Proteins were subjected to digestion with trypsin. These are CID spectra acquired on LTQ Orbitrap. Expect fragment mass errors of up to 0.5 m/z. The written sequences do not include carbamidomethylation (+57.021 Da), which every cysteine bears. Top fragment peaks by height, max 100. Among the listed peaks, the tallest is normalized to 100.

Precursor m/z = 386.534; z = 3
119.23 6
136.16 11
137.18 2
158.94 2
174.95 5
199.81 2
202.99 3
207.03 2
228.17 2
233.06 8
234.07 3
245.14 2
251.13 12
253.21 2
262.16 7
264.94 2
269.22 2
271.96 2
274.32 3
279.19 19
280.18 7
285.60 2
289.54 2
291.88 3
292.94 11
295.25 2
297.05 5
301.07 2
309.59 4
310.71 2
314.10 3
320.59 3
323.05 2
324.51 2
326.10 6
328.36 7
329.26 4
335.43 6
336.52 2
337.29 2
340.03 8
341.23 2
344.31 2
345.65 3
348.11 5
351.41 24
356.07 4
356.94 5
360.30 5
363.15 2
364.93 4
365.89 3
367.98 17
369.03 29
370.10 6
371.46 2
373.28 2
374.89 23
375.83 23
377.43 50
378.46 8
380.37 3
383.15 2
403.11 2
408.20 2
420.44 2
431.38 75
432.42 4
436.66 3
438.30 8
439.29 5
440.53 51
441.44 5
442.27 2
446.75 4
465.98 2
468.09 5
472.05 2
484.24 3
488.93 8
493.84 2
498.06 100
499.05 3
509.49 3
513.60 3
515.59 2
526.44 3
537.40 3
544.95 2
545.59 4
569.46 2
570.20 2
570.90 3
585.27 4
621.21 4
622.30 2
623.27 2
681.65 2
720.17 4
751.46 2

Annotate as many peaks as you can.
[(438.30, "y3"), (537.40, "y4"), (440.53, "y8++"), (498.06, "y9++"), (279.19, "b2"), (621.21, "b6"), (431.38, "y8-H2O++"), (488.93, "y9-H2O++"), (251.13, "a2 or y7+++"), (136.16, "imm. Y"), (622.30, "b6 isotope")]

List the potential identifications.
YDEAAAVYKK, fairly high, 95%